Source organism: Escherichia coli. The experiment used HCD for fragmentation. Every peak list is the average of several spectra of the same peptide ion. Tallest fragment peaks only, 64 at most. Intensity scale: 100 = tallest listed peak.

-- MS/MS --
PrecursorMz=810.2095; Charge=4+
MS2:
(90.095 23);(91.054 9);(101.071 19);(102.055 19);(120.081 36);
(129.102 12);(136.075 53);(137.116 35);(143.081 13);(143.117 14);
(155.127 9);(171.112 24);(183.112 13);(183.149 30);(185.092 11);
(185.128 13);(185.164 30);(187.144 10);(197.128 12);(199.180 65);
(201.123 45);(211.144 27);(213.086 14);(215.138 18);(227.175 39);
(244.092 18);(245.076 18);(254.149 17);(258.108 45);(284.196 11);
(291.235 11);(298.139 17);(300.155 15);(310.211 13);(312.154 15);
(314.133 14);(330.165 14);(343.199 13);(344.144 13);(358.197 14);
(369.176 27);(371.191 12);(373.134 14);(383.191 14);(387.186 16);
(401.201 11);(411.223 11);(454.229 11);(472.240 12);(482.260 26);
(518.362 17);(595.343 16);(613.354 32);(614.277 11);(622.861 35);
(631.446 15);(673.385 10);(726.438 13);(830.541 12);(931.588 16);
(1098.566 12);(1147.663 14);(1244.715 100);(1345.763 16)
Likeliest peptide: IIDLSAIQDEVILVAADLTPSETAQLNLK[Label:13C(6)15N(2)]K[Label:13C(6)15N(2)]
Certainty: probable
Modifications: a heavy SILAC label on K29 and a heavy SILAC label on K30
Theoretical neutral mass: 3236.8090 Da
Matched intensity: 53%
Backbone bonds with an ion: 13 of 29
Species: Escherichia coli
Peak labels:
mz,ion
101.07,Imm-Q
102.06,Imm-E
137.12,y1-H2O
155.13,y1
199.18,a2
227.18,b2
258.11,internal AAD
284.20,internal LVA
291.24,y2
300.16,internal ADL
312.15,internal DLT-H2O
314.13,internal PSE
330.17,internal DLT
344.14,internal DEV
371.19,internal AADL
373.13,internal QDE
387.19,internal DLSA
401.20,internal ADLT
518.36,y4
595.34,b6-H2O
613.35,b6
614.28,internal PSETAQ
622.86,y11++
631.45,y5
673.39,y12++
726.44,b7
830.54,y7
931.59,y8
1098.57,b10
1147.66,y10
1244.72,y11
1345.76,y12